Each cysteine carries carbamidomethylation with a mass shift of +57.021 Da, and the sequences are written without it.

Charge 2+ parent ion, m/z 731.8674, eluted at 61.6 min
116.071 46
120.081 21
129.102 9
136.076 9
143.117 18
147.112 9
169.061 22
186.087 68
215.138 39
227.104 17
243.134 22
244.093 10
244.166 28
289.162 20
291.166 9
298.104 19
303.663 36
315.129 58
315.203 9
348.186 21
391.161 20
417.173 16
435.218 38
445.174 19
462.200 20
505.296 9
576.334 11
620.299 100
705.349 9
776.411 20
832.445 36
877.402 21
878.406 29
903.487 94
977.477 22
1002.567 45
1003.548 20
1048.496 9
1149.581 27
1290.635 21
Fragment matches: 147.11 is y1 +K; 505.30 is y5; 576.33 is y6 +A; 776.41 is y8 +EA; 243.13 is b2 +LE; 129.10 is y1-H2O; 215.14 is a2
Putative peptide: LEEDSLEAAASLSK (prob. 0.90)
Calculated mass: 1461.7199 Da
Matched intensity: 11%
Cleavages seen: 5 of 13
Protein: AAA family ATPase (IGS65_001520, A0AAX1K360)
Protein's organism: Streptococcus mutans
Measured neutral mass: 1461.720 Da
Residues whose order the peaks leave open: L1-E2, E3-L6, E7-A8, A10-S13
Probable co-eluting peptide: ANEFVAVLGQSGSGK, 2+, precursor 732.38. Ions: 186.09 is b2; 291.17 is y3; 315.13 is b3; 348.19 is y4; 435.22 is y5; 462.20 is b4; 620.30 is y7; 832.45 is y9; 903.49 is y10

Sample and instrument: The sample was prepared from Streptococcus mutans serotype C. Proteins were subjected to digestion with trypsin. Instrument for these spectra: Q Exactive HF.